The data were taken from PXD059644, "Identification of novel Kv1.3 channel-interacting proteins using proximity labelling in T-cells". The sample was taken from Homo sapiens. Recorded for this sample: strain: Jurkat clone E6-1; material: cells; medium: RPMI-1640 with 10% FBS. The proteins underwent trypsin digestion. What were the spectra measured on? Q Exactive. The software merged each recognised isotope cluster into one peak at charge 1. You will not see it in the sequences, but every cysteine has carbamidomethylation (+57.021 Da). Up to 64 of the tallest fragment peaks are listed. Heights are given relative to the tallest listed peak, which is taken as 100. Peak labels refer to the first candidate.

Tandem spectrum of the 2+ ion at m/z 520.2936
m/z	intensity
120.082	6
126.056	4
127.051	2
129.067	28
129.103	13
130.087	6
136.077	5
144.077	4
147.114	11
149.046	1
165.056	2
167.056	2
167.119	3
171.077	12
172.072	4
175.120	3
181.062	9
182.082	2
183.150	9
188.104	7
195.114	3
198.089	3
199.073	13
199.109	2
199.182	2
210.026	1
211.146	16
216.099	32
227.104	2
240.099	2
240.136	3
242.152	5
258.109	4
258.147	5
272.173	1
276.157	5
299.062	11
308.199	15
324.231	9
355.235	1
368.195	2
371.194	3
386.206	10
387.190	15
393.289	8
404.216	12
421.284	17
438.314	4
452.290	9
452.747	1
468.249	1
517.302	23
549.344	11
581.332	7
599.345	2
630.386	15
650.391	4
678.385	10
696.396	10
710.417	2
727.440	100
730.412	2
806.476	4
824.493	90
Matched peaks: 147.114 y1 +K, 276.157 y2 +E, 404.216 y3 +Q, 517.302 y4 +I, 630.386 y5 +L, 727.440 y6 +P, 824.493 y7 +P, 216.099 b2 +TN, 129.103 y1-H2O, 130.087 y1-NH3, 258.147 y2-H2O, 386.206 y3-H2O, 387.190 y3-NH3, 710.417 y6-NH3, 806.476 y7-H2O, 198.089 b2-H2O, 199.073 b2-NH3, 188.104 a2, 167.119 int(PP-CO), 183.150 int(PL-CO), 195.114 int(PP), 211.146 int(PL), 240.099 int(QE-H2O), 242.152 int(IQ), 258.109 int(QE), 308.199 int(PPL), 324.231 int(PLI), 355.235 int(LIQ), 371.194 int(IQE), 421.284 int(PPLI), 452.290 int(PLIQ), 549.344 int(PPLIQ), 581.332 int(PLIQE), 678.385 int(PPLIQE)
Best candidate: TNPPLIQEK
Assignment confidence: confident
Modified residues: none; Formula: C46H78N12O15; Theoretical neutral mass: 1038.5710 Da; Precursor mass error: +1.6 ppm; Cleavages seen: 7 of 8; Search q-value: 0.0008; Organism: Homo sapiens; Measured neutral mass: 1038.573 Da; Order taken from the database: T1-N2